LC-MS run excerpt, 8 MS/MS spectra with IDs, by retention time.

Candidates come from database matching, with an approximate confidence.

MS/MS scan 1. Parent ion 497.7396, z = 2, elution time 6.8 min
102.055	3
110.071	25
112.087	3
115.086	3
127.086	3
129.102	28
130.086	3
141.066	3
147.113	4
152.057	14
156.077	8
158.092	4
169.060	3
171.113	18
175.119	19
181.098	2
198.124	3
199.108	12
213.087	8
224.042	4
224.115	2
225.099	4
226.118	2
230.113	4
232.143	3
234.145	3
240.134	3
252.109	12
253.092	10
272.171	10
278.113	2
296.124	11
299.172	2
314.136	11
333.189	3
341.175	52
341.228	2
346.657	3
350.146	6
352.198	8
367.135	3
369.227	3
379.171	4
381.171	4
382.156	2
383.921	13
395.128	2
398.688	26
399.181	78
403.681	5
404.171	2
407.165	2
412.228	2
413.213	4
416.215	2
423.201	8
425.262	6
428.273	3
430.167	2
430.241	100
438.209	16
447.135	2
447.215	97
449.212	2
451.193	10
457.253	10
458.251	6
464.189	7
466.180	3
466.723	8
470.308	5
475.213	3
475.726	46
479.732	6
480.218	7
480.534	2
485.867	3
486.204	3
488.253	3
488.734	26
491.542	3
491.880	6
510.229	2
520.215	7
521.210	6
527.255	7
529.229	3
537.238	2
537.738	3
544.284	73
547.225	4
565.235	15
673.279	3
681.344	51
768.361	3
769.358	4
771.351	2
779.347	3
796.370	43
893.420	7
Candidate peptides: {"TPDHNPTGR": "very high"}
Measured neutral mass: 993.465 Da
Ions assigned: y1 = 175.119, y2 = 232.143, y3 = 333.189, y4 = 430.241, y5 = 544.284, y6 = 681.344, y6++ = 341.175, y7 = 796.370, y7++ = 398.688, y8 = 893.420, y8++ = 447.215, b2 = 199.108, b3 = 314.136, b4 = 451.193, b5 = 565.235, y1-NH3 = 158.092, y4-H2O = 412.228, y4-NH3 = 413.213, y5-NH3 = 527.255, y7-NH3 = 779.347, y8-H2O++ = 438.209, b2-H2O = 181.098, b3-H2O = 296.124, b5-H2O = 547.225, a2 = 171.113, a4 = 423.201, a5 = 537.238, precursor-H2O++ = 488.734, internal PD = 213.087, internal HN-CO = 224.115, internal DH-CO = 225.099, internal HN = 252.109, internal DH = 253.092, internal PDH = 350.146, internal DHN = 367.135, internal PDHN = 464.189, H immonium = 110.071, R-NH3 immonium = 112.087

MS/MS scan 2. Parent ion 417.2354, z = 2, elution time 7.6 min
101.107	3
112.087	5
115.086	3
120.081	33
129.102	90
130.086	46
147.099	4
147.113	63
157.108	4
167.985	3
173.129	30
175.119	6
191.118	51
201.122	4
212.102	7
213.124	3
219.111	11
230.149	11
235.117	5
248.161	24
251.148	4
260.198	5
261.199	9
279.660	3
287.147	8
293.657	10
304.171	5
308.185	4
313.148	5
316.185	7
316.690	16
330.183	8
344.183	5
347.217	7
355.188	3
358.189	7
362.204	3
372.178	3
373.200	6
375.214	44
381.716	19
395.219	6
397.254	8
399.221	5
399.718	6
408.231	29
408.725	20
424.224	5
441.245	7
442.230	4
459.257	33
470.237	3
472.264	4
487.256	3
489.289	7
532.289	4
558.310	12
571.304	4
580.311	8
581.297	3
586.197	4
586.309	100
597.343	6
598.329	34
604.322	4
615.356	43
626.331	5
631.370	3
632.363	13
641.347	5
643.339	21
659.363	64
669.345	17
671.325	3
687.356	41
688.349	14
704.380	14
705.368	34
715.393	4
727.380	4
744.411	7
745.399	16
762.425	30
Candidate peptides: {"AFRPNTK": "very high"}
Measured neutral mass: 832.456 Da
Ions assigned: y1 = 147.113, y2 = 248.161, y3 = 362.204, y4 = 459.257, y5 = 615.356, y5++ = 308.185, y6 = 762.425, y6++ = 381.716, b2 = 219.111, b3 = 375.214, b4 = 472.264, b5 = 586.309, b5++ = 293.657, b6 = 687.356, b6++ = 344.183, y1-H2O = 129.102, y1-NH3 = 130.086, y2-H2O = 230.149, y4-H2O = 441.245, y4-NH3 = 442.230, y5-H2O = 597.343, y5-NH3 = 598.329, y6-H2O = 744.411, y6-NH3 = 745.399, y6-NH3++ = 373.200, b3-NH3 = 358.189, b6-H2O = 669.345, a2 = 191.118, a3 = 347.217, a6 = 659.363, precursor-H2O++ = 408.231, precursor-NH3++ = 408.725, internal PN = 212.102, internal PNT = 313.148, K immonium = 101.107, R-NH3 immonium = 112.087, F immonium = 120.081

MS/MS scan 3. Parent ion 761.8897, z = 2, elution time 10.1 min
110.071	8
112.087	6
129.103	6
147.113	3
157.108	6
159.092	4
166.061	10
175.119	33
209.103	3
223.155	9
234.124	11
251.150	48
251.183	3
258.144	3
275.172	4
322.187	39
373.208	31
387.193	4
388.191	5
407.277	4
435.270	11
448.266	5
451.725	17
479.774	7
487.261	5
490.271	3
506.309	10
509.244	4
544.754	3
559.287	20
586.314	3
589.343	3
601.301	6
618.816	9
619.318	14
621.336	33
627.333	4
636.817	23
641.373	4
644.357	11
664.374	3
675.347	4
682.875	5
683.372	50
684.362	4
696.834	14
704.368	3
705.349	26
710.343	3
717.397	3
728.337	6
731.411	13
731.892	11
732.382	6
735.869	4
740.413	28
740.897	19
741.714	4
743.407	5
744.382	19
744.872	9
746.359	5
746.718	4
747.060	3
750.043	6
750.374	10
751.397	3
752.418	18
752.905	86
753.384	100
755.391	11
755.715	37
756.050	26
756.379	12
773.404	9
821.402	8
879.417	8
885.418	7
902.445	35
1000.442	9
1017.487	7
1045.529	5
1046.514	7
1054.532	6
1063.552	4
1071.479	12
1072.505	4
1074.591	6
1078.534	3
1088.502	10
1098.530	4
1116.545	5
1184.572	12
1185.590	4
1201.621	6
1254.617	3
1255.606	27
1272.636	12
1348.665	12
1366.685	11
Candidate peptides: {"LHALADEEQANRR": "very high"}
Measured neutral mass: 1521.765 Da
Ions assigned: y1 = 175.119, y5 = 644.357, y6 = 773.404, y7 = 902.445, y7++ = 451.725, y8 = 1017.487, y8++ = 509.244, y9 = 1088.502, y9++ = 544.754, y10++ = 601.301, y11 = 1272.636, y11++ = 636.817, y12++ = 705.349, b2 = 251.150, b3 = 322.187, b4 = 435.270, b5 = 506.309, b6 = 621.336, b7 = 750.374, b8 = 879.417, b10 = 1078.534, b12 = 1348.665, y1-H2O = 157.108, y5-NH3 = 627.333, y6-H2O = 755.391, y6-NH3 = 756.379, y7-NH3 = 885.418, y8-NH3 = 1000.442, y9-NH3 = 1071.479, y10-NH3 = 1184.572, y11-H2O = 1254.617, y11-NH3 = 1255.606, y12-NH3++ = 696.834, a2 = 223.155, a4 = 407.277, precursor-NH3++ = 753.384, internal HA = 209.103, H immonium = 110.071, R-NH3 immonium = 112.087

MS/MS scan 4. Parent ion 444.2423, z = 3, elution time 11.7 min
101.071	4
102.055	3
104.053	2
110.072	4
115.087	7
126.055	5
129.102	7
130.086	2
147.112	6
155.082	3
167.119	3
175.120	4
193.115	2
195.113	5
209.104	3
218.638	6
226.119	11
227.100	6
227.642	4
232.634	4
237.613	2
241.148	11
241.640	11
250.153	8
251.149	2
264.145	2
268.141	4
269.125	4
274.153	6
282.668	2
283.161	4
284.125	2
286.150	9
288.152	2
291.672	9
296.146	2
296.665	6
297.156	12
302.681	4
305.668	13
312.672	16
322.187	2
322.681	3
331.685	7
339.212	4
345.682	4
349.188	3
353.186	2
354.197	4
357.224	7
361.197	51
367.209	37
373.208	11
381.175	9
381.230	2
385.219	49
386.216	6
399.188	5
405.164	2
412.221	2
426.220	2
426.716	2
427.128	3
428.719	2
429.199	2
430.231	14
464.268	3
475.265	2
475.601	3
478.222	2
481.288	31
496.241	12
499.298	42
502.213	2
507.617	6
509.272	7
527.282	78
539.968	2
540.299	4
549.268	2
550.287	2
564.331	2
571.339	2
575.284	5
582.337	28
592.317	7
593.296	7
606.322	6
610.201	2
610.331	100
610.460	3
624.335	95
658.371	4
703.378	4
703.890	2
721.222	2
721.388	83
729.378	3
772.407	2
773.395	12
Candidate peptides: {"ERVPQPPPGPEK": "very high"}
Measured neutral mass: 1329.705 Da
Ions assigned: y1 = 147.112, y3 = 373.208, y4 = 430.231, y5 = 527.282, y5++ = 264.145, y6 = 624.335, y6++ = 312.672, y7 = 721.388, y7++ = 361.197, b2 = 286.150, b3 = 385.219, b3++ = 193.115, b4++ = 241.640, b5 = 610.331, b5++ = 305.668, b6++ = 354.197, y1-H2O = 129.102, y1-NH3 = 130.086, y4-H2O = 412.221, y5-H2O = 509.272, y6-H2O = 606.322, y7-H2O = 703.378, b2-H2O = 268.141, b2-NH3 = 269.125, b3-H2O = 367.209, b4-H2O++ = 232.634, b5-H2O = 592.317, b5-H2O++ = 296.665, b5-NH3++ = 297.156, b6-NH3++ = 345.682, a1 = 102.055, a3 = 357.224, a5 = 582.337, internal PG = 155.082, internal PP-CO = 167.119, internal PP = 195.113, internal PQ = 226.119, internal PE = 227.100, internal GPE = 284.125, internal PPPG = 349.188, internal PGPE = 381.175, internal RVPQ = 481.288, internal PPPGPE = 575.284, Q immonium = 101.071

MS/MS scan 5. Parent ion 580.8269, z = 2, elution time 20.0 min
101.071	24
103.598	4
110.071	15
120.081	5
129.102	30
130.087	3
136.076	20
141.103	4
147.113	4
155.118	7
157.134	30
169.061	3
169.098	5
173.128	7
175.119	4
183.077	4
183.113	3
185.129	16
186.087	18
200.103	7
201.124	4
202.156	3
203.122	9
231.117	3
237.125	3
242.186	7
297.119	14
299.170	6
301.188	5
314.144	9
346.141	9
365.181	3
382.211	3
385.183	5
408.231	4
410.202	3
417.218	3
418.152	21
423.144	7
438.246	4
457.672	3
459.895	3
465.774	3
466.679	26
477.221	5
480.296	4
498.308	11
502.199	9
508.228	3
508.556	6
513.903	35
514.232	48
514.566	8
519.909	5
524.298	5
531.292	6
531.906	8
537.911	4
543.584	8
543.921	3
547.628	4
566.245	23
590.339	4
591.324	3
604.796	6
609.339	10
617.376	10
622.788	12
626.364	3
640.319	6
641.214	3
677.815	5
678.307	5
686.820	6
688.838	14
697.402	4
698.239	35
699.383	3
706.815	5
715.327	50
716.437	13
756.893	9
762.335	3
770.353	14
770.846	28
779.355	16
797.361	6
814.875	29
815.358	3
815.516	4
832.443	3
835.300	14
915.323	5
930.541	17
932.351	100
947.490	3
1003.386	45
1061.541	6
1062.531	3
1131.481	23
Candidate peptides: {"VMDVVSNLRK": "high"}
Measured neutral mass: 1159.639 Da
Ions assigned: y1 = 147.113, y5 = 617.376, y6 = 716.437, y7 = 815.516, y8 = 930.541, y8++ = 465.774, y9++ = 531.292, b2 = 231.117, b3 = 346.141, y1-H2O = 129.102, y1-NH3 = 130.087, a2 = 203.122

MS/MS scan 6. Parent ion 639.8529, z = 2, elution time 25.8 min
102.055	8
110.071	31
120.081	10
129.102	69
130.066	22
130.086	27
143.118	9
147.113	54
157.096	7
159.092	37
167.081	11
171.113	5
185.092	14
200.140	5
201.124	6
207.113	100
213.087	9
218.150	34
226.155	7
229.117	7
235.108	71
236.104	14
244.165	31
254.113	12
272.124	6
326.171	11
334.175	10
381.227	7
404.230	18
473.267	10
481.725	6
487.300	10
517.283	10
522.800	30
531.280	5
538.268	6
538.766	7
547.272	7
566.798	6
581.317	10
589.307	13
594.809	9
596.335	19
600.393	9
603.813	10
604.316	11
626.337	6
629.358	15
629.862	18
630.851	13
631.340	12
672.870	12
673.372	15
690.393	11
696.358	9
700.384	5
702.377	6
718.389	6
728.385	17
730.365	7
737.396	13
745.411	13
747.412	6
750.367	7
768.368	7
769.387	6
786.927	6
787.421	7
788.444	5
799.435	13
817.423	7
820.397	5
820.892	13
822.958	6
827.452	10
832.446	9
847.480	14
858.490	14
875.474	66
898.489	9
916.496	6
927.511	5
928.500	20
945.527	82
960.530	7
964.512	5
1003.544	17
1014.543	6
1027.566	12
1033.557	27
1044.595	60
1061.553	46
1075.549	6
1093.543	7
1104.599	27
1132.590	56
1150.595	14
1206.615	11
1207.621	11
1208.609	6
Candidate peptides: {"SFVSLRGQWAK": "very high"}
Measured neutral mass: 1277.691 Da
Ions assigned: y1 = 147.113, y2 = 218.150, y3 = 404.230, y5 = 589.307, y6 = 745.411, y7 = 858.490, y8 = 945.527, y8++ = 473.267, y9 = 1044.595, y9++ = 522.800, y10++ = 596.335, b2 = 235.108, b3 = 334.175, b6 = 690.393, b7 = 747.412, b8 = 875.474, b9 = 1061.553, b9++ = 531.280, b10 = 1132.590, b10++ = 566.798, y1-H2O = 129.102, y1-NH3 = 130.086, y2-H2O = 200.140, y2-NH3 = 201.124, y6-NH3 = 728.385, y8-H2O = 927.511, y8-NH3 = 928.500, y9-NH3 = 1027.566, b6-NH3 = 673.372, a2 = 207.113, a8 = 847.480, a9 = 1033.557, a10 = 1104.599, precursor-H2O++ = 630.851, precursor-NH3++ = 631.340, F immonium = 120.081, W immonium = 159.092
Probable co-eluting peptide: EMKEHLPDLLPSSAAVESPSLKNSLHHPK/5 at m/z 639.14, with y2 = 244.165, y3 = 381.227, b6 = 768.368, y7 = 832.446, b10 = 1206.615

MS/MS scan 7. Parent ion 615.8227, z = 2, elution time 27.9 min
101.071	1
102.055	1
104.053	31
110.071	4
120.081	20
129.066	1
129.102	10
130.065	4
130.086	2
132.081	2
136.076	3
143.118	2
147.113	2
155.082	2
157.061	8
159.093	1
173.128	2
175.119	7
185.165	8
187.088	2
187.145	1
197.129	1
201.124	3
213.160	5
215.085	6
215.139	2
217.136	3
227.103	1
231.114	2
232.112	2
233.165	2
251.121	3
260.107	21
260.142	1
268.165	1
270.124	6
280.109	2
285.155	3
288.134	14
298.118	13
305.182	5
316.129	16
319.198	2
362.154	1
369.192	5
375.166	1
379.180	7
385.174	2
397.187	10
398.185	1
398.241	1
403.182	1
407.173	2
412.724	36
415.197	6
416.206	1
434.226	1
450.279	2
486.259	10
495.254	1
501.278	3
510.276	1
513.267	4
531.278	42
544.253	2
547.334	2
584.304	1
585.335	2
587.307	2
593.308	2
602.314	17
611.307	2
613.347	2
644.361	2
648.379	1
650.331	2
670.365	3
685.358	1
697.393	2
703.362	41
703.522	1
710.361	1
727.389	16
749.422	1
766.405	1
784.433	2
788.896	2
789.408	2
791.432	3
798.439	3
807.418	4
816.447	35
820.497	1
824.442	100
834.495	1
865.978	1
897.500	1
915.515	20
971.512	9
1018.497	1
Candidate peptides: {"EWVITAPEGTK": "very high"}
Measured neutral mass: 1229.631 Da
Ions assigned: y1 = 147.113, y3 = 305.182, y4 = 434.226, y5 = 531.278, y6 = 602.314, y7 = 703.362, y8 = 816.447, y9 = 915.515, b2 = 316.129, b3 = 415.197, y1-H2O = 129.102, y1-NH3 = 130.086, y5-H2O = 513.267, y6-H2O = 584.304, y7-H2O = 685.358, y8-H2O = 798.439, y9-H2O = 897.500, b2-H2O = 298.118, b3-H2O = 397.187, b4-H2O = 510.276, a1 = 102.055, a2 = 288.134, internal PEGT = 385.174, W immonium = 159.093

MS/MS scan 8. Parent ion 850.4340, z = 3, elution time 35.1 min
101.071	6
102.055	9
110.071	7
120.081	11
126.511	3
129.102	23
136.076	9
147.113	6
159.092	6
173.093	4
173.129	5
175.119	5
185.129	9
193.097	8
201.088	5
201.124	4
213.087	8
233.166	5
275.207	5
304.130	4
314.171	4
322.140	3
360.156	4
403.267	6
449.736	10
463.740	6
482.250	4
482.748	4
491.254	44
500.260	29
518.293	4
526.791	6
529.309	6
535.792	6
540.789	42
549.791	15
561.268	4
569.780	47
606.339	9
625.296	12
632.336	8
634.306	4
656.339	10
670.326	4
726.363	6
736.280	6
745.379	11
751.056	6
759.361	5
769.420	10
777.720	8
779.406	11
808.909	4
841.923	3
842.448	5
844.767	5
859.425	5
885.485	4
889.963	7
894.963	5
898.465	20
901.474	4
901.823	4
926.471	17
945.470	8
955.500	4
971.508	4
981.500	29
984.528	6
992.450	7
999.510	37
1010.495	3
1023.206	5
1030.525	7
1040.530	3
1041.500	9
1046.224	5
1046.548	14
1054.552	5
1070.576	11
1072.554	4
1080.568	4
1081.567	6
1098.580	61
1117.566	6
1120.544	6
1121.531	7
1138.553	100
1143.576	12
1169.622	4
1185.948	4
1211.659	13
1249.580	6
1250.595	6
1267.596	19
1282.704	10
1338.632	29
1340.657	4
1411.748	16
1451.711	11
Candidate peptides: {"QRLEELETVIAEPDFFNDQKK": "very high"}
Measured neutral mass: 2548.280 Da
Ions assigned: y1 = 147.113, y2 = 275.207, y3 = 403.267, y4 = 518.293, y5 = 632.336, y6 = 779.406, y7 = 926.471, y7++ = 463.740, y8 = 1041.500, y9 = 1138.553, y9++ = 569.780, y10 = 1267.596, y10++ = 634.306, y11 = 1338.632, y12 = 1451.711, y12++ = 726.363, b5 = 656.339, b6 = 769.420, b7 = 898.465, b7++ = 449.736, b8 = 999.510, b8++ = 500.260, b9 = 1098.580, b9++ = 549.791, b10 = 1211.659, b10++ = 606.339, b11 = 1282.704, b12 = 1411.748, y1-H2O = 129.102, y9-H2O = 1120.544, y9-NH3 = 1121.531, y9-NH3++ = 561.268, y10-H2O = 1249.580, y10-H2O++ = 625.296, b8-H2O = 981.500, b8-H2O++ = 491.254, b9-H2O = 1080.568, b9-H2O++ = 540.789, a1 = 101.071, precursor-NH3+++ = 844.767, internal AE-CO = 173.093, internal TV-CO = 173.129, internal IA = 185.129, internal AE = 201.088, internal TV = 201.124, internal PD = 213.087, internal IAE = 314.171, internal PDF = 360.156, E immonium = 102.055, F immonium = 120.081

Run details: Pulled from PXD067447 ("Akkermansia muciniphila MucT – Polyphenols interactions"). The analysed material came from Akkermansia muciniphila ATCC BAA-835. Experimental condition: strain: MucT (ATCC BAA-835); material: cells; medium: basal medium; treatment: vehicle control; time: 12 h. The digest was prepared with trypsin. Spectra were acquired by HCD fragmentation; the instrument was Orbitrap Exploris 480.